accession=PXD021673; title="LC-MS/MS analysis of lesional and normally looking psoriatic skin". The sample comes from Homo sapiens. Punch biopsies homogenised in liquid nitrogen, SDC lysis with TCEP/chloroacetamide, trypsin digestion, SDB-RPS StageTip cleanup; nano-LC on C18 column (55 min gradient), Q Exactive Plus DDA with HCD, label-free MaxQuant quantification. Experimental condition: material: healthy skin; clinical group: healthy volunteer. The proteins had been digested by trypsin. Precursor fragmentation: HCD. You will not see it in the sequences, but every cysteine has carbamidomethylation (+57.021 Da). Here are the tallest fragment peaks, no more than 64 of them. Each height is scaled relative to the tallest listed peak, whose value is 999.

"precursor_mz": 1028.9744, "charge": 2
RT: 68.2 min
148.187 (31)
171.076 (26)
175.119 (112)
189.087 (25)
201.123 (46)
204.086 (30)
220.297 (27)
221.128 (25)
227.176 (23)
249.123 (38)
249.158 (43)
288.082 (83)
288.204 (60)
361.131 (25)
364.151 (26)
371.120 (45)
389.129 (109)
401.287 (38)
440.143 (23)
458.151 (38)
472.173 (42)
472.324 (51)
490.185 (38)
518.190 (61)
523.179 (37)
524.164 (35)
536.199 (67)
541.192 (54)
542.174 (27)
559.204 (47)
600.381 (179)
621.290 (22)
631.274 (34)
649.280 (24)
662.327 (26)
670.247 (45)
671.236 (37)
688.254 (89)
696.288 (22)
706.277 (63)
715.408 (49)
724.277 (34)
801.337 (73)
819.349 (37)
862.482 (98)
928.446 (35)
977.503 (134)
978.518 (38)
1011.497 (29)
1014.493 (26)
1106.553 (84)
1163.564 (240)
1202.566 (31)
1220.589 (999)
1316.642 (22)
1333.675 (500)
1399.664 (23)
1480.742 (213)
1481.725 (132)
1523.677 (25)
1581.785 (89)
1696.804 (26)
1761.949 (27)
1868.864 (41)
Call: STN(+0.98)GDTFLGGEDFDQALLR
Est. probability: 98%
Theoretical neutral mass: 2055.9385 Da
Error: -2.1 ppm
Bond coverage: 16 of 18
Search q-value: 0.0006
Order not shown by the fragments: S1-T2, N3-G4
Explained peaks:
* 175.119 = y1
* 288.204 = y2
* 401.287 = y3
* 472.324 = y4
* 600.381 = y5
* 715.408 = y6
* 862.482 = y7
* 977.503 = y8
* 1106.553 = y9
* 1163.564 = y10
* 1220.589 = y11
* 1333.675 = y12
* 1480.742 = y13
* 1581.785 = y14
* 1696.804 = y15
* 1868.864 = y17
* 189.087 = b2
* 361.131 = b4
* 724.277 = b7
* 1316.642 = y12-NH3
* 171.076 = b2-H2O
* 458.151 = b5-H2O
* 559.204 = b6-H2O
* 819.349 = b8-H2O
* 221.128 = internal TF-CO
* 227.176 = internal LL
* 249.123 = internal TF
* 288.082 = internal N(+0.98)GD
* 364.151 = internal DTF
* 389.129 = internal TN(+0.98)GD